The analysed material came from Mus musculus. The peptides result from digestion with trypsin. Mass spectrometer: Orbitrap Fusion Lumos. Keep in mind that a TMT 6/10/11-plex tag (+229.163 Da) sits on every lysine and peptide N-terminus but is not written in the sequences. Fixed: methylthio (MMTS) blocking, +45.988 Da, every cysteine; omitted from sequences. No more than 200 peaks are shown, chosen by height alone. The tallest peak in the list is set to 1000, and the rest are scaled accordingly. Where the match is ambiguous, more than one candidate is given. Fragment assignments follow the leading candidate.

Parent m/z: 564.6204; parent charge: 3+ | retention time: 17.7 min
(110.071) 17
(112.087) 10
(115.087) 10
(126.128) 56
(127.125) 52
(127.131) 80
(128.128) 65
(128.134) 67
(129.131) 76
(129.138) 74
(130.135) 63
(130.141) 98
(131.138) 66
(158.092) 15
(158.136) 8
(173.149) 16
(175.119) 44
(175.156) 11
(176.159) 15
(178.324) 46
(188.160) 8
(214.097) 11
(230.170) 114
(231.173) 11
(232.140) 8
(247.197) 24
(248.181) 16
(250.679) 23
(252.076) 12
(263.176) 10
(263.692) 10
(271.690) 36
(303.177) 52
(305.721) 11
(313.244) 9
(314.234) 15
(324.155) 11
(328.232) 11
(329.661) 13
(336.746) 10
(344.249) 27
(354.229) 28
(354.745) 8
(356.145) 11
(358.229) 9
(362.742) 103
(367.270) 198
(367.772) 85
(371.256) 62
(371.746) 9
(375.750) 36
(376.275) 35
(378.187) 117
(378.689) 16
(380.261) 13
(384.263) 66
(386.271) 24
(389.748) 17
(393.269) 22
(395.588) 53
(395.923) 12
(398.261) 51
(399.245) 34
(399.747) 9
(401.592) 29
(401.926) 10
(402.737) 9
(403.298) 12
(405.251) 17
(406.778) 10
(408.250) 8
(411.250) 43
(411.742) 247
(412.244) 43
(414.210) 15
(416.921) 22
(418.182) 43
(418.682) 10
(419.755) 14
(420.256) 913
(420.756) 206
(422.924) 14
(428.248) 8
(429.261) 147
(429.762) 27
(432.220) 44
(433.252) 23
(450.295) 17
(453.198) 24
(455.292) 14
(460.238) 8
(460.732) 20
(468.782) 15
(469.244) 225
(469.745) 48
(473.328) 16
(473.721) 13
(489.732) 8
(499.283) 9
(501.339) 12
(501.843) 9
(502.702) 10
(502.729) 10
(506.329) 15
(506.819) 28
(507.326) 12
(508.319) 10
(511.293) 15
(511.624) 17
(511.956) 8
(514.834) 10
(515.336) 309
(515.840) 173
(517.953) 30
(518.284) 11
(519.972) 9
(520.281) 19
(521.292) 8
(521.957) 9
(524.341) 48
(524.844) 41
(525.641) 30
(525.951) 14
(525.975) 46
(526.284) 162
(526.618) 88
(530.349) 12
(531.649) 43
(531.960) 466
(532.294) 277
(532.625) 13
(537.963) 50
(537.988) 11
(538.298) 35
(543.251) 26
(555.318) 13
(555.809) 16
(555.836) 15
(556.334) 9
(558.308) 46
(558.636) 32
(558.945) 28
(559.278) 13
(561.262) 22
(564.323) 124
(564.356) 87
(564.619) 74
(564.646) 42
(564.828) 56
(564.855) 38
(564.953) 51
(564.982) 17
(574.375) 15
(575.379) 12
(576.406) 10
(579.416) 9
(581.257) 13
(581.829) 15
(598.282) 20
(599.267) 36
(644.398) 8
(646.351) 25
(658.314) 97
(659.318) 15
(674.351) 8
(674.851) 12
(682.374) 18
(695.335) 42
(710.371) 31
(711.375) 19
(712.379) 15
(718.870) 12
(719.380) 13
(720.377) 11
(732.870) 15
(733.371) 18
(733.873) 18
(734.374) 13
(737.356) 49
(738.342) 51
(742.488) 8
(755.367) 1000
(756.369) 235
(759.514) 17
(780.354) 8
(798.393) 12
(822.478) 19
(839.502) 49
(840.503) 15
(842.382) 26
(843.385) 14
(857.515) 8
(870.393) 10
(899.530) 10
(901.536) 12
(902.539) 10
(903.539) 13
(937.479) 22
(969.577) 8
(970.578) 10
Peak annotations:
175.119 y1 +R
232.140 y2 +G
303.177 y3 +A
432.220 y4 +E
561.262 y5 +E
658.314 y6 +P
329.661 y6^2
755.367 y7 +P
378.187 y7^2
870.393 y8 +D
386.271 b1 +R
271.690 b2^2 +R
328.232 b3^2 +L
937.479 b5 +S[+79.9663]D
469.244 b5^2
695.335 b9^2
158.092 y1-17
414.210 y4-18
543.251 y5-18
737.356 y7-18
738.342 y7-17
263.176 b2-17^2
362.742 b4-98^2
839.502 b5-98
420.256 b5-98^2
460.238 b5-18^2
460.732 b5-17^2
468.782 b6-98^2
581.829 b8-98^2
646.351 b9-98^2
531.960 p-98^3
558.945 p-17^3
564.619 p^3
324.155 PPE internal
356.145 PEE internal
453.198 PPEE internal
581.257 PPEEAG internal
112.087 immonium R-17
230.170 tag ion
126.128 tag reporter
127.125 tag reporter
127.131 tag reporter
128.128 tag reporter
128.134 tag reporter
129.131 tag reporter
129.138 tag reporter
130.135 tag reporter
130.141 tag reporter
131.138 tag reporter
231.173 tag ion isotope
378.689 y7^2 isotope
420.756 b5-98^2 isotope
469.745 b5^2 isotope
532.294 p-98^3 isotope
532.625 p-98^3 2nd isotope
559.278 p-17^3 isotope
659.318 y6 isotope
756.369 y7 isotope
840.503 b5-98 isotope
Peptide: RRLS[+79.9663]DPPEEAGR
How sure: 99%
Lower-ranked matches: none
Modified residues: phosphorylation on S4
Calculated mass: 1690.8355 Da
Mass error: +2.3 ppm
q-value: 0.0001
Protein: COX assembly mitochondrial protein 2 homolog (Cmc2, Q8K199)
Measured neutral mass: 1690.839 Da